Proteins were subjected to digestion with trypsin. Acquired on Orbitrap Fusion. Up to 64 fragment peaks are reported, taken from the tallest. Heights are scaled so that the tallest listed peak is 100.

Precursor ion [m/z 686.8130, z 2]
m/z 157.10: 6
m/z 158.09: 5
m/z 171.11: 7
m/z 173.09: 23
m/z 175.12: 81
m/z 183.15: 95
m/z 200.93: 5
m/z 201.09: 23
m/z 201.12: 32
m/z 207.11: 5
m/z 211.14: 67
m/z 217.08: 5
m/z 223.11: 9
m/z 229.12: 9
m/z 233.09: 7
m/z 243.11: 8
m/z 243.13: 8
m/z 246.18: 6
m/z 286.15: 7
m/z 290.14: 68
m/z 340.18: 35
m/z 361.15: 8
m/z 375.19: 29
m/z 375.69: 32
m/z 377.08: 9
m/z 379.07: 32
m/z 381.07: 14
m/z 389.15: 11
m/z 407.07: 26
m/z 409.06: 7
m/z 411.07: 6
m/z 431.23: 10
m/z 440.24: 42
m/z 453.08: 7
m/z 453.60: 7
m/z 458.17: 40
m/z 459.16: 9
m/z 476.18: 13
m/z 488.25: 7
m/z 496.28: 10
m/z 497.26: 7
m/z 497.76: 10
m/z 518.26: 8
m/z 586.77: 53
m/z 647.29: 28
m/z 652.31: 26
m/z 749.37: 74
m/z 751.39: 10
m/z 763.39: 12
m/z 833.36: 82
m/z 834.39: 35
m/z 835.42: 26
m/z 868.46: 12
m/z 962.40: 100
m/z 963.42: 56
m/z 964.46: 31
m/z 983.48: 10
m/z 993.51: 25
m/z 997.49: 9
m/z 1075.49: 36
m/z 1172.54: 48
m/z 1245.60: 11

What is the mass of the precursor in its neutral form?
Take the m/z, subtract 1.00728, multiply what remains by 2, and you get 1371.611 Da.

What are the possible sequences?
1. AEPLEGEELDDR, probability 99%

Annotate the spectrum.
962.40 -> y_8 | 833.36 -> y_7 | 175.12 -> y_1 | 290.14 -> y_2 | 586.77 -> y_10++ | 1172.54 -> y_10 | 1075.49 -> y_9 | 340.18 -> internal-EPL | 647.29 -> y_5 | 201.09 -> b_2 | 173.09 -> a_2 | 518.26 -> y_4 | 158.09 -> y_1-NH3

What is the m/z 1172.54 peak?
m/z 1172.54 is identified as y_10, representing the last 10 residues (PLEGEELDDR), charge 1+.

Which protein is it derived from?
Orc1-like AAA ATPase domain-containing protein (SPOA0203, Q5LL26, Ruegeria pomeroyi), residues 374 to 385.

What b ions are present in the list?
b2.